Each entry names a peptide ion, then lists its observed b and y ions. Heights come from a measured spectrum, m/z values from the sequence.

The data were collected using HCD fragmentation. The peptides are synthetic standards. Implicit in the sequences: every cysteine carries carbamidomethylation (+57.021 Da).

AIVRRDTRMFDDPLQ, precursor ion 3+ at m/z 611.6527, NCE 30
1122.525(0.025) <y9+>
843.941(0.363) <b14++>
787.399(0.100) <b13++>
738.872(1.000) <b12++>
711.426(0.038) <b6+>
681.359(0.450) <b11++>
623.846(0.025) <b10++>
619.280(0.013) <y10++>
484.791(0.025) <b8++>
472.240(0.088) <y4+>
440.298(0.013) <b4+>
357.213(0.475) <y3+>
356.217(0.150) <b6++>
260.160(0.125) <y2+>
147.076(0.875) <y1+>

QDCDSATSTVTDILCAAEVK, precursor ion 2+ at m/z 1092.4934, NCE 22
1665.836(0.100) <y16+>
1578.804(0.070) <y15+>
1507.767(0.640) <y14+>
1406.720(0.690) <y13+>
1394.574(0.180) <b13+>
1319.688(0.500) <y12+>
1218.640(0.400) <y11+>
1166.463(0.100) <b11+>
1119.571(1.000) <y10+>
1065.415(0.250) <b10+>
1018.524(0.300) <y9+>
970.951(0.230) <y18++>
966.347(0.080) <b9+>
903.497(0.170) <y8+>
865.299(0.080) <b8+>
790.413(0.430) <y7+>
778.267(0.110) <b7+>
677.329(0.430) <y6+>
677.220(0.090) <b6+>
606.182(0.070) <b5+>
519.150(0.170) <b4+>
517.298(0.190) <y5+>
446.261(0.210) <y4+>
375.224(0.260) <y3+>
246.181(0.110) <y2+>
147.113(0.090) <y1+>

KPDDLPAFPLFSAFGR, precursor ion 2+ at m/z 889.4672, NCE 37
1649.832(0.060) <y15+>
1552.779(0.050) <y14+>
1437.753(0.080) <y13+>
1322.726(0.160) <y12+>
1209.641(1.000) <y11+>
1112.589(0.110) <y10+>
1041.552(0.110) <y9+>
894.483(0.440) <y8+>
884.451(0.040) <b8+>
797.430(0.040) <y7+>
737.383(0.030) <b7+>
684.346(0.060) <y6+>
569.293(0.160) <b5+>
537.278(0.070) <y5+>
521.279(0.020) <y9++>
456.209(0.160) <b4+>
450.246(0.040) <y4+>
379.209(0.040) <y3+>
341.182(0.110) <b3+>
232.140(0.030) <y2+>
226.155(0.150) <b2+>
175.119(0.080) <y1+>

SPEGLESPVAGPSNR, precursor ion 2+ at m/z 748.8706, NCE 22
1322.622(0.020) <b14+>
1312.649(0.070) <y13+>
1208.579(0.010) <b13+>
1183.607(0.220) <y12+>
1126.585(0.090) <y11+>
1024.495(0.090) <b11+>
1013.501(0.620) <y10+>
967.473(0.250) <b10+>
896.436(0.270) <b9+>
884.458(0.790) <y9+>
797.426(1.000) <y8+>
705.355(0.190) <y14++>
700.315(0.510) <b7+>
656.828(0.160) <y13++>
613.283(0.610) <b6+>
601.305(0.470) <y6+>
592.307(0.030) <y12++>
530.268(0.520) <y5+>
484.240(0.470) <b5+>
473.247(0.180) <y4+>
376.194(0.010) <y3+>
371.156(0.120) <b4+>
314.135(0.180) <b3+>
289.162(0.020) <y2+>
185.092(0.080) <b2+>
175.119(0.050) <y1+>

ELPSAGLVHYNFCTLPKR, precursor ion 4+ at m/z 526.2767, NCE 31
1335.663(0.060) <y10+>
1198.604(0.150) <y9+>
1035.540(0.150) <y8+>
921.497(0.120) <y7+>
881.956(0.480) <y15++>
838.440(0.300) <y14++>
802.922(0.350) <y13++>
774.429(0.280) <y6+>
717.869(0.230) <y11++>
668.335(0.500) <y10++>
620.658(0.670) <y16+++>
614.398(0.350) <y5+>
599.805(0.240) <y9++>
591.301(0.020) <b11++>
588.307(0.520) <y15+++>
559.296(0.280) <y14+++>
535.617(0.180) <y13+++>
518.274(0.110) <y8++>
513.351(0.170) <y4+>
478.915(0.060) <y11+++>
461.252(0.130) <y7++>
445.892(0.130) <y10+++>
400.267(1.000) <y3+>
387.718(0.050) <y6++>
307.703(0.020) <y5++>
303.214(0.030) <y2+>
257.179(0.030) <y4++>
243.134(0.210) <b2+>
200.637(0.120) <y3++>
175.119(0.220) <y1+>

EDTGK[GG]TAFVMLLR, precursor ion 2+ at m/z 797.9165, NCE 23
1420.714(0.090) <b12+>
1307.630(0.090) <b11+>
1249.708(0.110) <y10+>
1194.546(0.090) <b10+>
1192.687(0.070) <y9+>
1063.505(0.180) <b9+>
964.437(0.130) <b8+>
950.549(1.000) <y8+>
849.502(0.420) <y7+>
817.369(0.140) <b7+>
778.464(0.400) <y6+>
746.332(0.150) <b6+>
733.395(0.090) <y12++>
675.882(0.820) <y11++>
645.284(0.350) <b5+>
631.396(0.240) <y5+>
625.358(0.200) <y10++>
596.847(0.100) <y9++>
532.328(0.360) <y4+>
403.146(0.030) <b4+>
401.287(0.150) <y3+>
346.124(0.040) <b3+>
288.203(0.130) <y2+>
245.077(0.030) <b2+>
175.119(0.160) <y1+>

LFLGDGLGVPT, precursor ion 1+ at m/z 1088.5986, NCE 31
872.488(0.410) <b9+>
773.419(0.840) <b8+>
716.398(0.240) <b7+>
603.314(0.610) <b6+>
546.292(0.340) <b5+>
431.265(0.320) <b4+>
374.244(0.150) <b3+>
316.187(0.050) <y3+>
261.160(1.000) <b2+>
217.118(0.910) <y2+>